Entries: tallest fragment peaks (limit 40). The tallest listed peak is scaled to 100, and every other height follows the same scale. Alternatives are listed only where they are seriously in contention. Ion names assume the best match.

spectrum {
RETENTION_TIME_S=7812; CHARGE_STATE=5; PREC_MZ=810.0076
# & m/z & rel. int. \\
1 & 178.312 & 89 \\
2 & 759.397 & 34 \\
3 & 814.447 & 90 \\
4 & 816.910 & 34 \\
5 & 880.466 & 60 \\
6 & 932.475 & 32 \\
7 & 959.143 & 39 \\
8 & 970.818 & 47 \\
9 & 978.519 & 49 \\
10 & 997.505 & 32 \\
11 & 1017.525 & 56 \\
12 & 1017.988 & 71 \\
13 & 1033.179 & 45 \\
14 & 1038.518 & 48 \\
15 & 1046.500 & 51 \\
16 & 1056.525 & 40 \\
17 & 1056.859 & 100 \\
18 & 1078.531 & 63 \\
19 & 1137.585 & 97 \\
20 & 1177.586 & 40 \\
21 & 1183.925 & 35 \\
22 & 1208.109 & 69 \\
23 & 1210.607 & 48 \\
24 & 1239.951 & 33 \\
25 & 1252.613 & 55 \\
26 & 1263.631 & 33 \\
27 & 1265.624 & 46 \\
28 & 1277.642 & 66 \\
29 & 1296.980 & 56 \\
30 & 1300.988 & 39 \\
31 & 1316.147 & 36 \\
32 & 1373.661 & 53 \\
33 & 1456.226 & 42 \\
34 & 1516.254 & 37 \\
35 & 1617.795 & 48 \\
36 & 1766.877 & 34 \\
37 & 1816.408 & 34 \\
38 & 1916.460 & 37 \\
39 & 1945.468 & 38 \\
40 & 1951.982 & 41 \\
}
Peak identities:
880.466,z8+
1017.525,z9+ +H
759.397,z14++
816.910,z15++ +D
978.519,z18++ +LPL
932.475,z26+++
970.818,z27+++ +D
1078.531,z29+++ +HW
1766.877,z31++ +WL
1300.988,z35+++
814.447,c7+
1137.585,c9+ +HW
1252.613,c10+ +D
1017.988,c17++
1046.500,c18++ +G
1208.109,c21++ +LPL
1265.624,c22++ +D
1316.147,c23++ +T
1373.661,c24++ +D
1056.525,c28+++
1177.586,c31+++ +YIS
1210.607,c32+++ +V
1296.980,c35+++ +SAT
1056.859,c28+++ 13C
Call: EALPSWLHWDSQSHTLEGLPLDTDKGVHYISVSATR (probable, 90%)
Precursor mass error: +1.1 ppm
Taxon: Homo sapiens
Precursor neutral mass: 4045.002 Da
Stretches of unproven order: A2-S5, W6-L7, H8-W9, S11-E17, L19-L21, K25-V27, Y29-S31, S33-T35

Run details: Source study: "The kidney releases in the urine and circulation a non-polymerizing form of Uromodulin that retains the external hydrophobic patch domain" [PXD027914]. The sample was obtained from Homo sapiens. Recorded for this sample: method: Orbitrap Fusion Lumos, trypsin digest, EThcD. Enzyme: trypsin. Ion dissociation was performed by EThcD.